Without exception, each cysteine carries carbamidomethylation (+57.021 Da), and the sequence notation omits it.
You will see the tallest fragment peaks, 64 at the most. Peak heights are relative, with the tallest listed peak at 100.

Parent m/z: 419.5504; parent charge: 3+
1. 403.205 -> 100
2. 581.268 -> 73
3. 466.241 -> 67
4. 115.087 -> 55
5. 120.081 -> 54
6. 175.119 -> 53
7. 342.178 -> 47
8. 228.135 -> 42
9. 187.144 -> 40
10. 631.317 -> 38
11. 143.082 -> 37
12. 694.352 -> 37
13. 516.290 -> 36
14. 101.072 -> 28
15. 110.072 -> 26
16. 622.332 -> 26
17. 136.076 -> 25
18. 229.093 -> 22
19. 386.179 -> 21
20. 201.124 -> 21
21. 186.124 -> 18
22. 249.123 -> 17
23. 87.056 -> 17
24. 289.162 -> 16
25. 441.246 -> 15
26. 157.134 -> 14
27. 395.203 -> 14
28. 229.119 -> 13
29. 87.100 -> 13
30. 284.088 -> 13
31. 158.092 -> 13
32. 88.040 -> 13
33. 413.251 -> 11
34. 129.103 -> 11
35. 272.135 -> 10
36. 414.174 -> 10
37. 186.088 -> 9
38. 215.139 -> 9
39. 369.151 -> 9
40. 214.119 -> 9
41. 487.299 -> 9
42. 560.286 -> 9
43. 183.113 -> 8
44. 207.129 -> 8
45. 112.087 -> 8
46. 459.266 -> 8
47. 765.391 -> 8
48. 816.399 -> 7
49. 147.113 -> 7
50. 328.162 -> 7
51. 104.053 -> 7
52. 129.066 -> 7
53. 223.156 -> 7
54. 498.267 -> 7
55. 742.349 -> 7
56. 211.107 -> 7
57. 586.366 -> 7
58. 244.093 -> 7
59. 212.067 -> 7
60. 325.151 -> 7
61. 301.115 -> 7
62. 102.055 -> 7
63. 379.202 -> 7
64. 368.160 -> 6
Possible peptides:
* INNVGQDINNR [99%]
PTMs: none
Formula: C50H85N19O19
Theoretical neutral mass: 1255.6269 Da
Matched intensity: 40%
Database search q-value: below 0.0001
Observed mass: 1255.629 Da
Order taken from the database: I1-N2
Labelled peaks: {"175.119": "y1", "289.162": "y2", "403.205": "y3", "516.290": "y4", "631.317": "y5", "816.399": "y7", "228.135": "b2", "342.178": "b3", "441.246": "b4", "498.267": "b5", "158.092": "y1-NH3", "272.135": "y2-NH3", "386.179": "y3-NH3", "742.349": "y6-NH3", "211.107": "b2-NH3", "325.151": "b3-NH3", "413.251": "a4", "301.115": "GQD internal", "328.162": "NNV internal", "87.056": "imm(N)", "88.040": "imm(D)", "101.072": "imm(Q)", "112.087": "imm(R-NH3)"}
Likely also present: AALDAGYR, 2+, precursor 418.72. Ions: b2 143.082, y3 395.203, y4 466.241, y5 581.268, y6 694.352, y7 765.391

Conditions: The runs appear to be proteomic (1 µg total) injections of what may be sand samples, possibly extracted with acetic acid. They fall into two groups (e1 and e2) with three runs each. Cleaved with trypsin. For these spectra the fragmentation method was HCD.